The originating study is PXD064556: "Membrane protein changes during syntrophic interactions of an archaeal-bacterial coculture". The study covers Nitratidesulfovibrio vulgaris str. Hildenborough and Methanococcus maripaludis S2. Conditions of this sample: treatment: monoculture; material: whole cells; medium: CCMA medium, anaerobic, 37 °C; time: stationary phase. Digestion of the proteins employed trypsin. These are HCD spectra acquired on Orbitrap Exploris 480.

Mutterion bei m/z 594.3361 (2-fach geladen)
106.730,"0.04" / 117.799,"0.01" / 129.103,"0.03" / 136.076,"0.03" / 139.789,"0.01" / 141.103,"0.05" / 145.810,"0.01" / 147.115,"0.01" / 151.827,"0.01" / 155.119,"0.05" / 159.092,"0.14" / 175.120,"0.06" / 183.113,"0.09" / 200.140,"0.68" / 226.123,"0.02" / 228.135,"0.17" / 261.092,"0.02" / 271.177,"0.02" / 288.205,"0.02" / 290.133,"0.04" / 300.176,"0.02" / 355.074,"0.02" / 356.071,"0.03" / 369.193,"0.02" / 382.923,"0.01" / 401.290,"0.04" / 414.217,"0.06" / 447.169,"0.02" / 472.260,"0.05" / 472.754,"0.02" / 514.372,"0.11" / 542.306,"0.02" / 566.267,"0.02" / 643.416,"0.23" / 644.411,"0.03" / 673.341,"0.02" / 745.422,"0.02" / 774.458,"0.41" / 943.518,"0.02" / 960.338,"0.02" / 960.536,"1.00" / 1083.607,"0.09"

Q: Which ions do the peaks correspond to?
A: 175.120 (y1+ +R); 288.205 (y2+ +L); 401.290 (y3+ +L); 514.372 (y4+ +I); 643.416 (y5+ +E); 774.458 (y6+ +M); 960.536 (y7+ +W); 228.135 (b2+ +NI); 414.217 (b3+ +W); 271.177 (y2-NH3+); 943.518 (y7-NH3+); 472.260 (y7-NH3++); 200.140 (a2+); 261.092 (ME internal); 447.169 (WME internal); 159.092 (imm W)

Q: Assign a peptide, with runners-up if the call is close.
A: NIWMEILLR [99%]

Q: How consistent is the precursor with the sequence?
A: A theoretical m/z of 594.3339 puts the error at +3.7 ppm.

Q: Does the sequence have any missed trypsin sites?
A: No, none.